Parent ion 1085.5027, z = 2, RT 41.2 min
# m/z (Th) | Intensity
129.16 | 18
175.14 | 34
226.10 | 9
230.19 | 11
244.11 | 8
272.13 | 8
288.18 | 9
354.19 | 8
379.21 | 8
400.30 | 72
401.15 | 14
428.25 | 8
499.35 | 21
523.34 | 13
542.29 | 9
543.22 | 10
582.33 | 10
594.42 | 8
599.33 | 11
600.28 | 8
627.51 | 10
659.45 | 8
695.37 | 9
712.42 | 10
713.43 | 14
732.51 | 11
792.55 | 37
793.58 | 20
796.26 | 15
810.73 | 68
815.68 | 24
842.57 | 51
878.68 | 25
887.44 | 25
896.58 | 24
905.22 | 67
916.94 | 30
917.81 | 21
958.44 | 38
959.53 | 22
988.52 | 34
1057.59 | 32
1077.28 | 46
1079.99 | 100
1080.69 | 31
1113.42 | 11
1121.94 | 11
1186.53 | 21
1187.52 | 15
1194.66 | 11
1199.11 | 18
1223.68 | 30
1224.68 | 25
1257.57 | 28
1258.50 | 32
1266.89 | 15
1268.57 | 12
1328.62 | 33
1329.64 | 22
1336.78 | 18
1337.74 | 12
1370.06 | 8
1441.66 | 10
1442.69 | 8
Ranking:
1) AATQGNGELAAEVASSNGYTCR (very likely)
Modified residues: none; Molecular formula: C87H140N28O35S; Monoisotopic mass: 2168.9757 Da; Cleavages seen: 15 of 21; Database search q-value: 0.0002; Neutral mass: 2168.991 Da; Order not shown by the fragments: A1-T3, Q4-N6, T20-C21
Identified fragments:
- 175.14: y1
- 226.10: b3-H2O
- 244.11: b3
- 354.19: b4-H2O
- 379.21: y3
- 542.29: y4
- 543.22: b6
- 582.33: b7-H2O
- 599.33: y5
- 600.28: b7
- 695.37: y6-H2O
- 712.42: b8-NH3 or y14-H2O++
- 713.43: y6
- 842.57: b9
- 887.44: y8
- 958.44: y9
- 959.53: y9 13C
- 1057.59: y10
- 1113.42: b12
- 1186.53: y11
- 1187.52: y11 13C
- 1194.66: b13-H2O
- 1257.57: y12
- 1328.62: y13
- 1329.64: y13 13C
- 1441.66: y14
- 1442.69: y14 13C

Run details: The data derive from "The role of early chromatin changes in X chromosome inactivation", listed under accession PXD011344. Species: Mus musculus. Sample conditions: strain: TX1072 female embryonic stem cell line or derived clone; material: embryonic stem cell nuclear extract; extract: anti-FLAG immunoprecipitation, on-bead digest. Peptides were generated by digestion with trypsin. Acquisition: HCD on Orbitrap Fusion. Low-resolution MS/MS; allow 0.5 m/z on fragment masses.